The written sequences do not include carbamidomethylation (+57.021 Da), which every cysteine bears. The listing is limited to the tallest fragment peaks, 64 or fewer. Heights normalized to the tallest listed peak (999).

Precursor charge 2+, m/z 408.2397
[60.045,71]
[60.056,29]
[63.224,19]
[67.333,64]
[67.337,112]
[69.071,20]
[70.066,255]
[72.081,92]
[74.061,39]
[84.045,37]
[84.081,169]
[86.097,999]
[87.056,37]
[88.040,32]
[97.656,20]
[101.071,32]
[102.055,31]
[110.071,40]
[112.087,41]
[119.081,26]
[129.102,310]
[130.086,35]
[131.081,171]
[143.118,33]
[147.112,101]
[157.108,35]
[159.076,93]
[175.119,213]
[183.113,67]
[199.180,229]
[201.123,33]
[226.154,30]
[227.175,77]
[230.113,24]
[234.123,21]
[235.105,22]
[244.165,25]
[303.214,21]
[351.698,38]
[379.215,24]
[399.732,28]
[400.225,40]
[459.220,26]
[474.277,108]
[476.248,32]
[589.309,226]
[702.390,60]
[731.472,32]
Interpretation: ILDGNKR - very high, 98%
Modified residues: none
Chemical formula: C34H62N12O11
Precursor error: -1.5 ppm
Intensity explained: 54%
Organism: Homo sapiens
Measured neutral mass: 814.465 Da
Stretches of unproven order: G4-N5
Peaks accounted for: 84.081 is Imm-K-NH3, 86.097 is Imm-L/I, 87.056 is Imm-N, 88.040 is Imm-D, 112.087 is Imm-R-NH3, 157.108 is y1-H2O+, 175.119 is y1+, 199.180 is a2+, 227.175 is b2+, 303.214 is y2+, 351.698 is y6++, 400.225 is y3-NH3+, 474.277 is y4+, 589.309 is y5+, 702.390 is y6+

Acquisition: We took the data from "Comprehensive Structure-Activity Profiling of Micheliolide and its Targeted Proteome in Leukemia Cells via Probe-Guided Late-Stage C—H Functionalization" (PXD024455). Sampled organism(s): Homo sapiens. Sample conditions: strain: M9-ENL1; material: cell lysate; extract: neutravidin pull-down with biotinylated micheliolide probe. The proteins had been digested by trypsin. Recorded with HCD fragmentation (instrument: Q Exactive Plus).